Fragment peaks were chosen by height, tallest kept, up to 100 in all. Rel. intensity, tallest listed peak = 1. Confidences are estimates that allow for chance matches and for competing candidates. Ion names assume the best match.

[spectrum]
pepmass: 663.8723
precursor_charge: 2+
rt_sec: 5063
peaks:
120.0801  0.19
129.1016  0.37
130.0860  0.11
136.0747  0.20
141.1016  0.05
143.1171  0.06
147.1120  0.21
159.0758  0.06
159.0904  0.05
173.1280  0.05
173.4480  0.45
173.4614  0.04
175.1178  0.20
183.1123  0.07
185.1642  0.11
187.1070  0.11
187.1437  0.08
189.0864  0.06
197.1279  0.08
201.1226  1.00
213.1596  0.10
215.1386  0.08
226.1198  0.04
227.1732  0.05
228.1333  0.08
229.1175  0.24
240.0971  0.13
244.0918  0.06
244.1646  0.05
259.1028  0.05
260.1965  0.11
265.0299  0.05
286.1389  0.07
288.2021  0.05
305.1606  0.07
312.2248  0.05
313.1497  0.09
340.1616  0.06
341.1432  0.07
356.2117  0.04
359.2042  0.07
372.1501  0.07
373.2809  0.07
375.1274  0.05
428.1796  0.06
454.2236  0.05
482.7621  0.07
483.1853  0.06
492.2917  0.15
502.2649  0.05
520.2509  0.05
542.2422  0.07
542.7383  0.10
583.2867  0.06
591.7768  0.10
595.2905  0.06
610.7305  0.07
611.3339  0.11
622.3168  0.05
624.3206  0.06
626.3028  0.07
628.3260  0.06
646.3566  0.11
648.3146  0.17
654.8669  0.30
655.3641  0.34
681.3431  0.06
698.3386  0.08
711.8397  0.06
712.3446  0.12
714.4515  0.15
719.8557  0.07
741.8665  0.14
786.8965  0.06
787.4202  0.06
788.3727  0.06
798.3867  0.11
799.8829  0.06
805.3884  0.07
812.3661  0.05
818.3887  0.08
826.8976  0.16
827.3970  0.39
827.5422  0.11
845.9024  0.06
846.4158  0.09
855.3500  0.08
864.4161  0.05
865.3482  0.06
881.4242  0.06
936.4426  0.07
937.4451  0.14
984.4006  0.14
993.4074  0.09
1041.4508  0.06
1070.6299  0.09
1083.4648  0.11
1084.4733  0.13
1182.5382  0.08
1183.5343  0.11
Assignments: {"y1+": 147.1120, "y2+": 260.1965, "y3+": 373.2809, "y6+": 714.4515, "y7+": 827.5422, "y9+": 1070.6299, "b3+": 372.1501, "y1-H2O+": 129.1016, "y1-NH3+": 130.0860, "b2-NH3+": 240.0971, "b4-NH3+": 483.1853, "b5-H2O+": 595.2905, "b8-H2O+": 936.4426, "b8-NH3+": 937.4451, "precursor-H2O++": 654.8669, "precursor-NH3++": 655.3641}
Possible identities:
  QQDQINNIILK | high, 99%
Modified residues: none
Theoretical neutral mass: 1325.7303 Da
Mass error: -0.2 ppm
Observed mass: 1325.730 Da

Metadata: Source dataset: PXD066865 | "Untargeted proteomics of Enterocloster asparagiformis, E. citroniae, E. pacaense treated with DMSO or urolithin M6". Sample conditions: material: cell lysate; treatment: vehicle (DMSO); time: 4 h. Protein cleavage by trypsin. The experiment used Orbitrap Fusion as its mass spectrometer.